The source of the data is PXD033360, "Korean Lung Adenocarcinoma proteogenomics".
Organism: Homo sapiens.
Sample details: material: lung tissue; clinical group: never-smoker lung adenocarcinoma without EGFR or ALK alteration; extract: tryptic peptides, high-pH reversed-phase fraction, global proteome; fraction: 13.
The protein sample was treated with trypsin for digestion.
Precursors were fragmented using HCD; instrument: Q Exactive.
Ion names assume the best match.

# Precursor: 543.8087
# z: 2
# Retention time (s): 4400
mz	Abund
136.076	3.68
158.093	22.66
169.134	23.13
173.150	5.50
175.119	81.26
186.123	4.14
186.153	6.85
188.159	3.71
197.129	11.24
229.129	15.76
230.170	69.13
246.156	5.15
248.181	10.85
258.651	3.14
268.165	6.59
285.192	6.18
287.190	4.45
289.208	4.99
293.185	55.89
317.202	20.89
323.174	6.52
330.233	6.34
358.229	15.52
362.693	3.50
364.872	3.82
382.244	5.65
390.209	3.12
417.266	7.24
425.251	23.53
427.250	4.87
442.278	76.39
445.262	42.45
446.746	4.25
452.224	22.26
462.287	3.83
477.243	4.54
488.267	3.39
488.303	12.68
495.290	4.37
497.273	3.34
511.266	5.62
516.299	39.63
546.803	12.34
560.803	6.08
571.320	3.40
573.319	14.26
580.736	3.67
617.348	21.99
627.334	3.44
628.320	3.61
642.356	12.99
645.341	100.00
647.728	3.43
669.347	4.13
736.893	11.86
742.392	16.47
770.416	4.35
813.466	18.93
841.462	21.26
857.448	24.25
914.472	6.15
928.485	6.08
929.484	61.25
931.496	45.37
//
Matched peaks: {"175.119": "y1 +R", "246.156": "y2 +A", "442.278": "y4 +PV", "571.320": "y5 +E", "642.356": "y6 +A", "770.416": "y7 +Q", "317.202": "b1 +(tmt)-S", "445.262": "b2 +Q", "516.299": "b3 +A", "645.341": "b4 +E", "742.392": "b5 +P", "841.462": "b6 +V", "158.093": "y1-NH3", "229.129": "y2-NH3", "425.251": "y4-NH3", "427.250": "b2-H2O", "627.334": "b4-H2O", "628.320": "b4-NH3", "289.208": "a1", "417.266": "a2", "488.303": "a3", "617.348": "a4", "813.466": "a6", "169.134": "PV-CO internal", "197.129": "PV internal", "268.165": "PVA internal", "230.170": "cleaved tag"}
First choice: (tmt)-SQAEPVAR
Conf.: 99%
Modifications: a TMT 6/10/11-plex tag on the N-terminus
Calculated monoisotopic mass: 1085.6032 Da
Error: -0.3 ppm
Explained intensity: 63%
Bonds covered: 7 of 7
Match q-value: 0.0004